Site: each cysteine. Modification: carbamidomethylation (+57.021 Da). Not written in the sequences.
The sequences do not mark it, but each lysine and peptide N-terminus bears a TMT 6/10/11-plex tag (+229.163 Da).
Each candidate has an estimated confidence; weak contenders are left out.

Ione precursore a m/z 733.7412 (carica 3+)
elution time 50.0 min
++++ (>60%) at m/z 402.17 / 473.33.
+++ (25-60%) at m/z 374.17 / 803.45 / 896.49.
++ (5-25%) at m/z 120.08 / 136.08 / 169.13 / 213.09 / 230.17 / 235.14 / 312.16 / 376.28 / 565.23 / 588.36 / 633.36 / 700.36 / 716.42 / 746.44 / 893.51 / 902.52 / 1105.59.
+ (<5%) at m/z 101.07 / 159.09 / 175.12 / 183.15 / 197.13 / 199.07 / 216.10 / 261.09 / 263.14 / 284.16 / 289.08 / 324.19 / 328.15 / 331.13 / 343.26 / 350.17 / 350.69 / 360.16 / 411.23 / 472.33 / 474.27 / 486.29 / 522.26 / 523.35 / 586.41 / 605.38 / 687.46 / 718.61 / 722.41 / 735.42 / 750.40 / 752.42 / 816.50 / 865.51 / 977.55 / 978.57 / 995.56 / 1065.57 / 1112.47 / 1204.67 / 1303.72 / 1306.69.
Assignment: QQFIFPDVVPVPETPTR
Confidence: near certain
Mods: only the fixed ones
Elemental formula: C100[13C]4H160N23[15N]O28
Calculated mass: 2198.1938 Da
Cleavages seen: 10 of 16
Taxon: Rattus norvegicus
Residues the ladder does not order: Q1-Q2, P6-D7, P10-V11, P12-E13, T14-T16
Assignments:
- imm Q, 101.07
- imm F, 120.08
- y1, 175.12
- whole tag, 230.17
- int(PDV), 312.16
- int(PET), 328.15
- y6 2+, 350.69
- int(FPD), 360.16
- int(PDVV), 411.23
- y4, 474.27
- b2, 486.29
- b3, 633.36
- y6, 700.36
- b4, 746.44
- b5, 893.51
- y8, 896.49
- y9-H2O, 977.55
- y9, 995.56
- b7, 1105.59
- b8, 1204.67
- b9, 1303.72
- y12, 1306.69

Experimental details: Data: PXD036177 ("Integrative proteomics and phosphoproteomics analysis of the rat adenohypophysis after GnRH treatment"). The material is from Rattus norvegicus. Recorded for this sample: material: adenohypophysis; multiplexed conditions: negative control and GnRH (gonadorelin) treated. The protein sample was treated with trypsin for digestion. Fragmentation: HCD; instrument: Q Exactive HF.